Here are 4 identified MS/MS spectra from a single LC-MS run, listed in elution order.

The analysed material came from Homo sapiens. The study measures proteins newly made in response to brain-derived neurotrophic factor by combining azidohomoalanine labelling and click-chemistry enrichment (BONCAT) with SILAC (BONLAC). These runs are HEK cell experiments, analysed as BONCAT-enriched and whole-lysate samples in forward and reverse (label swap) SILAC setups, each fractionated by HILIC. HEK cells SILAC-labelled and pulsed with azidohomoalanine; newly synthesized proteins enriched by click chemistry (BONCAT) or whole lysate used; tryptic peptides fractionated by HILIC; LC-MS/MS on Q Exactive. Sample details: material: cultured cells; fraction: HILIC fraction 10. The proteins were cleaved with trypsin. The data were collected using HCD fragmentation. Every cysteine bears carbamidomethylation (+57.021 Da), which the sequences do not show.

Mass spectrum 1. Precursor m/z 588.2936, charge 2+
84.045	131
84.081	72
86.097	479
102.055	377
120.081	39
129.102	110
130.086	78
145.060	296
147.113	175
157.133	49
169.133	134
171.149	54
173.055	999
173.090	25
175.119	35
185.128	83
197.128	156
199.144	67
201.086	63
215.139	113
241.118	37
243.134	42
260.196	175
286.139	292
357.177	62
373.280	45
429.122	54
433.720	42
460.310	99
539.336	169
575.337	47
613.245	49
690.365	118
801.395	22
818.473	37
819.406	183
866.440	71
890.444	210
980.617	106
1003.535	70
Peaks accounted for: b1 at 173.055, L/I immonium at 86.097, E immonium at 102.055, a1 at 145.060, b2 at 286.139, y8 at 890.444, y7 at 819.406, y1 at 147.113, y2 at 260.196, E-H2O immonium at 84.045, y6 at 690.365, y1-H2O at 129.102, y4 at 460.310, int. LA at 185.128, y1-NH3 at 130.086, K-NH3 immonium at 84.081, y9 at 1003.535, int. AE at 201.086, b3 at 357.177, int. LA-CO at 157.133, y5 at 575.337, y3 at 373.280, int. AE-CO at 173.090, y7-H2O at 801.395
First choice: [Carbamyl]-ELAEDDSILK (99%)
Precursor error: +0.8 ppm
Cleavages seen: 9 of 9
Protein: ATP synthase F(0) complex subunit e, mitochondrial (ATP5ME, P56385)
Observed mass: 1174.573 Da

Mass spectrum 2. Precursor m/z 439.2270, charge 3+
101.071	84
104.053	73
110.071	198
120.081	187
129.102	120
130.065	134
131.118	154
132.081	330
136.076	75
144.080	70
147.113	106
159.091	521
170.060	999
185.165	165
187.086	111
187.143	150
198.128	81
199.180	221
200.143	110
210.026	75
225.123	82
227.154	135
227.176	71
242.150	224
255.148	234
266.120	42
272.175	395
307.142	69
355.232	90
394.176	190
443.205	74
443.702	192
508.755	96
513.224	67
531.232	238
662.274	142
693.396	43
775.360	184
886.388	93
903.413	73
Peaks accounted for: W immonium at 159.091, a2 at 272.175, y4 at 531.232, int. LQ at 242.150, int. IL-CO at 199.180, H immonium at 110.071, y7-NH3++ at 443.702, y3 at 394.176, y6 at 775.360, y5 at 662.274, y1-H2O at 129.102, y1 at 147.113, y8++ at 508.755, y7-NH3 at 886.388, int. ILQ at 355.232, Q immonium at 101.071, y7-H2O++ at 443.205, y7 at 903.413, M immonium at 104.053, int. IL at 227.176, y2 at 307.142, y4-H2O at 513.224, y4++ at 266.120
First choice: WILQLMHSCK (99%)
Precursor error: +1.1 ppm
Cleavages seen: 8 of 9
Protein: Exocyst complex component 2 (EXOC2, Q96KP1)
Observed mass: 1314.659 Da

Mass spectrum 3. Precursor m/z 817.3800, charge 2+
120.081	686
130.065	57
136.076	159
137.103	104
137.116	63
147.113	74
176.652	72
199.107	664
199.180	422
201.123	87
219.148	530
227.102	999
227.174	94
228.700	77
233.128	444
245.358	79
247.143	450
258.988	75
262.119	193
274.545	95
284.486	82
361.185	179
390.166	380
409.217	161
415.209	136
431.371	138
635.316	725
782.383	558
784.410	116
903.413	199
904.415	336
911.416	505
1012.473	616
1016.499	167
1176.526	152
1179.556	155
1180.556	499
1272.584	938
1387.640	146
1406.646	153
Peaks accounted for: int. PE at 227.102, y10 at 1272.584, y5 at 635.316, F immonium at 120.081, int. PE-CO at 199.107, y8 at 1012.473, y6 at 782.383, a2 at 219.148, y7 at 911.416, b2 at 247.143, y3 at 409.217, Y immonium at 136.076
First choice: VFN[Deamidated]PYTEFPEFSR (95%) / VFNPYTEFPEFSR as its M+1 isotope (5%)
Precursor error: -0.4 ppm
Cleavages seen: 7 of 12
Protein: EF-hand domain-containing protein D1 (EFHD1, Q9BUP0)
Observed mass: 1632.745 Da

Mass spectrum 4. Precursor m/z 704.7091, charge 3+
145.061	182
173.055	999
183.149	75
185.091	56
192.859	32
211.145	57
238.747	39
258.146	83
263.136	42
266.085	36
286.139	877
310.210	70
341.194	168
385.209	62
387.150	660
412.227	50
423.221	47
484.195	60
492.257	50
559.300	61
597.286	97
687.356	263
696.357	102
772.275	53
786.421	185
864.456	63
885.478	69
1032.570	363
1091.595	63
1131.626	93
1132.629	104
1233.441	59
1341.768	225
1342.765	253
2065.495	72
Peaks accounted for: b1 at 173.055, b2 at 286.139, int. PSSD at 387.150, y10 at 1032.570, y7 at 687.356, y13 13C at 1342.765, y13 at 1341.768, y8 at 786.421, a1 at 145.061, y3 at 341.194, y11 13C at 1132.629, int. PSSDPI at 597.286, y11 at 1131.626, a2 at 258.146, int. PI-CO at 183.149, int. LVP at 310.210, y9 at 885.478, y17++ at 864.456, b3 at 385.209, y5 at 559.300, int. PI at 211.145, int. PS at 185.091, y4 at 412.227
First choice: [Carbamyl]-ELVPSSDPIVFVVGAFAHGK (99%)
Precursor error: +0.2 ppm
Cleavages seen: 12 of 19
Protein: Ribosomal RNA small subunit methyltransferase NEP1 (EMG1, Q92979)
Observed mass: 2111.105 Da